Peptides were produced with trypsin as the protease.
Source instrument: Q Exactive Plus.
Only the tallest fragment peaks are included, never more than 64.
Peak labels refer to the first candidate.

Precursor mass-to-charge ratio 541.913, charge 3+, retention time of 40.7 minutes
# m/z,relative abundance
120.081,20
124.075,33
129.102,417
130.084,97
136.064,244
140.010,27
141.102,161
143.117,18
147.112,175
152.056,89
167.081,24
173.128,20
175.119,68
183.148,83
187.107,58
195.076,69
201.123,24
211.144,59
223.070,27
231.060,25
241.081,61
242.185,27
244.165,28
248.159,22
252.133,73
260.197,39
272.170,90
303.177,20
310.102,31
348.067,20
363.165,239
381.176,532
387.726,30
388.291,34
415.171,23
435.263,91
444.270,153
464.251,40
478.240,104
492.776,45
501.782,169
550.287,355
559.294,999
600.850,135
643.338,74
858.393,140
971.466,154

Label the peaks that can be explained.
mz,ion
147.112,y1 +K
260.197,y2 +L
388.291,y3 +K
387.726,y6++ +DRD
444.270,y7++ +L
501.782,y8++ +D
559.294,y9++ +D
241.081,b2 +[Gln->pyro-Glu]-QE
129.102,y1-H2O
130.084,y1-NH3
242.185,y2-H2O
435.263,y7-H2O++
492.776,y8-H2O++
550.287,y9-H2O++
643.338,y11-H3PO4++
223.070,b2-H2O
310.102,b3-H3PO4
231.060,internal-DD

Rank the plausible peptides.
[Gln->pyro-Glu]-QES[Phospho]VDDLDRDKLK
Confidence: almost certain, 99%